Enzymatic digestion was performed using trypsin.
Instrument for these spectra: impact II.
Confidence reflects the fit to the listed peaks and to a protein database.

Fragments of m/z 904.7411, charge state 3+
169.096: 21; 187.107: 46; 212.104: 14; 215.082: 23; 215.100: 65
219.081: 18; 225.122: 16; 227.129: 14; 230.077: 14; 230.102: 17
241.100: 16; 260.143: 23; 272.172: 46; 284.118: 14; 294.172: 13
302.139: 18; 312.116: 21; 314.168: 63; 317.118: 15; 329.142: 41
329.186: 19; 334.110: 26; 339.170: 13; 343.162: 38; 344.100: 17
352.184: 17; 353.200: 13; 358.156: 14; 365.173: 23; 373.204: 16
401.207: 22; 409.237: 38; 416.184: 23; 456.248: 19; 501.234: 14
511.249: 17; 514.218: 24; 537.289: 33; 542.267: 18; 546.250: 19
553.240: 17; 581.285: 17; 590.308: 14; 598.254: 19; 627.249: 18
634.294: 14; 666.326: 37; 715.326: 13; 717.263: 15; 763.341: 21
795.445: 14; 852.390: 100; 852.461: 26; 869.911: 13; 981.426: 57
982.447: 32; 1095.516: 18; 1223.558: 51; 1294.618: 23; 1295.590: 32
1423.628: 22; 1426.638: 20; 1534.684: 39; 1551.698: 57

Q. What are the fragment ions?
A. a_2 at 187.11, b_2 at 215.10, internal-SM at 219.08, internal-DGG at 230.08, y_2 at 272.17, b_3 at 314.17, internal-QEA at 329.14, internal-DGGL at 343.16, a_4 at 373.20, b_4 at 401.21, y_3 at 409.24, y_4 at 537.29, y_5 at 666.33, y_7 at 852.39, y_8 at 981.43, y_10 at 1223.56, y_11 at 1294.62, y_12 at 1423.63, y_13-17 at 1534.68, y_13 at 1551.70

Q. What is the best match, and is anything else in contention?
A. VDVSMDGGLTWQEAELEGEEQHPR, 99%